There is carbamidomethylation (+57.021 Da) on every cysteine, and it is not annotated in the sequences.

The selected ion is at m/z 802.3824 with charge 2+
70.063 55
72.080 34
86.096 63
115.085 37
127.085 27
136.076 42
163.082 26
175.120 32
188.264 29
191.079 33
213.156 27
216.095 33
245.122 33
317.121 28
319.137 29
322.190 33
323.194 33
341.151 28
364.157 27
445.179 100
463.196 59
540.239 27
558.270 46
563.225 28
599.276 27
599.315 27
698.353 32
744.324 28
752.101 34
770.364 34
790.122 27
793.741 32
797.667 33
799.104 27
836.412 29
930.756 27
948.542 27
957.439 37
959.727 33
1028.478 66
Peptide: [Carbamyl]-FGNTLADSGFQTFR
Certainty: strong, 85%
Molecular formula: C71H102N20O23
Calculated mass: 1602.7427 Da
Error: +4.7 ppm
Bond coverage: 7 of 13
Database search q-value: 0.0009
Precursor neutral mass: 1602.750 Da
Order taken from the database: G2-T4, D7-G9, F10-T12
Assigned peaks: 175.120 is y1 | 322.190 is y2 | 698.353 is y5 | 957.439 is y8 | 1028.478 is y9 | 191.079 is b1 | 463.196 is b4 | 445.179 is b4-H2O | 558.270 is b5-H2O | 744.324 is b7-H2O | 86.096 is imm(L/I)

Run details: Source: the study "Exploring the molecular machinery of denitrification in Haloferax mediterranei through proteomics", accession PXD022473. Origin (species): Haloferax mediterranei ATCC 33500. Sample details: strain: R-4 (ATCC 33500); material: membrane fraction (detergent micelles); genotype: wild type; treatment: anaerobic with 50 mM nitrate (denitrifying); time: 6 days anaerobic incubation; medium: 20% salt water with 0.5% yeast extract; extract: Triton X-100 solubilised membrane proteins; method: reversed-phase peptide LC, positive ESI QTOF, Auto MS/MS. Proteolysis was carried out with trypsin. How were the ions fragmented? By CID.